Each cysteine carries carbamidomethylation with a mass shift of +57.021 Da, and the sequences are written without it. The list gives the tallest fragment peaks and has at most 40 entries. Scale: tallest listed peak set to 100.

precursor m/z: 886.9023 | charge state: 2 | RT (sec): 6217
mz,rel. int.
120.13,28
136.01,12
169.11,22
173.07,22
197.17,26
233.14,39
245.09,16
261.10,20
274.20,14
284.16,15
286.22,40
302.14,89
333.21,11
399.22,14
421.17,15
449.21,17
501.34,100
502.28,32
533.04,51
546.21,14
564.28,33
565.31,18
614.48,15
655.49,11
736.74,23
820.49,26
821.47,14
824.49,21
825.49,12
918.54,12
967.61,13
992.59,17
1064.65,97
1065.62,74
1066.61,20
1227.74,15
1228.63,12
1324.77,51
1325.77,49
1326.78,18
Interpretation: DGEFPYPFGFDPAWK 0.99
Modified residues: none
Monoisotopic mass: 1771.7882 Da
Precursor mass error: +1.0 ppm
Taxon: Toxoplasma gondii
Order not fixed by the main ion series: D1-G2, G9-D11, P12-A13, W14-K15
Ions assigned:
501.34: y4
1064.65: y9
302.14: b3
1065.62: y9+i
533.04: y9^2
1324.77: y11
1325.77: y11+i
502.28: y4+i
120.13: imm F
820.49: y7
736.74: y12^2
173.07: b2
449.21: b4
1227.74: y10
284.16: b3-H2O
421.17: a4
614.48: y10^2
274.20: a3
546.21: b5
821.47: y7+i
967.61: y8
136.01: imm Y
1228.63: y10+i
333.21: y2

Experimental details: The sample comes from Toxoplasma gondii. Digestion protease: trypsin. Analysis was carried out on Orbitrap Eclipse. Fragment m/z values are accurate only to about 0.5.